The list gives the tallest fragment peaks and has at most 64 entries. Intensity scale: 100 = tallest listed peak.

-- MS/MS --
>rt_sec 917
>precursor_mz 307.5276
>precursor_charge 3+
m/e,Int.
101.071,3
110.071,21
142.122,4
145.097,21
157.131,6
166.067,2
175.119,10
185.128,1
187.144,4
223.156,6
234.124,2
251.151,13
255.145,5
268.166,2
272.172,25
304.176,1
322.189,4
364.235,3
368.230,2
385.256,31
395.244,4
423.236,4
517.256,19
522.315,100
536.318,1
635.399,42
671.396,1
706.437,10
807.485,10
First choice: ITALHLPR
ID confidence: very strong, 99%
Matched intensity: 83%
Bond coverage: 7 of 7
Measured neutral mass: 919.561 Da
Residues the ladder does not order: none
Peak assignments:
m/z 175.119: y1+
m/z 272.172: y2+
m/z 385.256: y3+
m/z 522.315: y4+
m/z 635.399: y5+
m/z 706.437: y6+
m/z 807.485: y7+
m/z 536.318: b5+
m/z 255.145: y2-NH3+
m/z 368.230: y3-NH3+
m/z 395.244: y7-H2O++
m/z 268.166: b3-H2O+
m/z 187.144: a2+
m/z 185.128: AL internal
m/z 223.156: LH-CO internal
m/z 251.151: LH internal
m/z 322.189: ALH internal
m/z 364.235: LHL internal
m/z 423.236: TALH internal
m/z 110.071: imm(H)

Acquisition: The proteins were cleaved with trypsin.